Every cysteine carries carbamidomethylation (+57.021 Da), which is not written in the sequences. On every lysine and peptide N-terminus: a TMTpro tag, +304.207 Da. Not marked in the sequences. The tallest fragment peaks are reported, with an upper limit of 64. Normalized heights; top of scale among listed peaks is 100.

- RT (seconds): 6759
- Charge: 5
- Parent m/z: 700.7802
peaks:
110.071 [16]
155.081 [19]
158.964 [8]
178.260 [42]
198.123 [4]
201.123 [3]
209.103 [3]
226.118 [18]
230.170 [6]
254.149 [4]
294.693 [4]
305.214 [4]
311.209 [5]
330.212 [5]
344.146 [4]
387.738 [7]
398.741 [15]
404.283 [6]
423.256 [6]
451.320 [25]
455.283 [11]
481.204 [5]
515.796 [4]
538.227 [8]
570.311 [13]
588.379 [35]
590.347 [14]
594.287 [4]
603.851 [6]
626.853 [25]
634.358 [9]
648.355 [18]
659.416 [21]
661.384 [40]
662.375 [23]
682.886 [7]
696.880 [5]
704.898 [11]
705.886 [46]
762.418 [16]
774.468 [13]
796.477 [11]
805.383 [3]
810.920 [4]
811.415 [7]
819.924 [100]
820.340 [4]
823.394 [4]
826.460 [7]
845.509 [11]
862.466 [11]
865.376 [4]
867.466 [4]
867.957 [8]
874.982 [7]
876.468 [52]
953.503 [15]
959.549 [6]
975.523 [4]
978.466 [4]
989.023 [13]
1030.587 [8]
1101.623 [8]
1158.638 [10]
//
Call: VADALANAAGHLDDLPGALSALS[Formyl]DLHAHK
Posterior probability: 85%
Also possible: another sequence or form (confidence 15%)
Mods: formylation on S23
Precursor mass error: -2.0 ppm
Explained intensity: 82%
Neutral mass: 3498.865 Da
Stretches of unproven order: A2-D3, S23-D24
Annotation: 110.071 is imm. H; 155.081 is internal PG; 201.123 is internal LS; 209.103 is internal HA; 226.118 is internal PGA; 294.693 is y2^2; 305.214 is cleaved tag; 330.212 is y3^2; 344.146 is internal LDD; 398.741 is y4^2; 404.283 is b1; 451.320 is y1; 455.283 is y5^2; 481.204 is internal HLDD; 570.311 is y7^2; 588.379 is y2; 590.347 is b3; 626.853 is y8^2; 648.355 is b11^2; 659.416 is y3; 661.384 is b4; 662.375 is y9^2; 696.880 is y10-18^2; 704.898 is b12^2; 705.886 is y10^2; 762.418 is b13^2; 774.468 is b5; 796.477 is y4; 810.920 is b14-18^2; 811.415 is b14-17^2; 819.924 is b14^2; 826.460 is y13^2; 845.509 is b6; 867.466 is b15-18^2; 867.957 is b15-17^2; 874.982 is y14^2; 876.468 is b15^2; 953.503 is b17^2; 959.549 is b7; 989.023 is b18^2; 1030.587 is b8; 1101.623 is b9; 1158.638 is b10

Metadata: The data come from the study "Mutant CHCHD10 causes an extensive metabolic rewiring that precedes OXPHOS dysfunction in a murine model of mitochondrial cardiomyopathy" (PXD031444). The sample under study is from Mus musculus. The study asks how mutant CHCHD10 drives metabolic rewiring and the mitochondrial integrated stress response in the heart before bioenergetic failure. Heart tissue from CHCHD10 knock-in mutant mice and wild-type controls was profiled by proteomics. Experimental condition: material: heart. Digestion protease: trypsin. The instrument was Orbitrap Fusion Lumos, and the fragmentation method was HCD.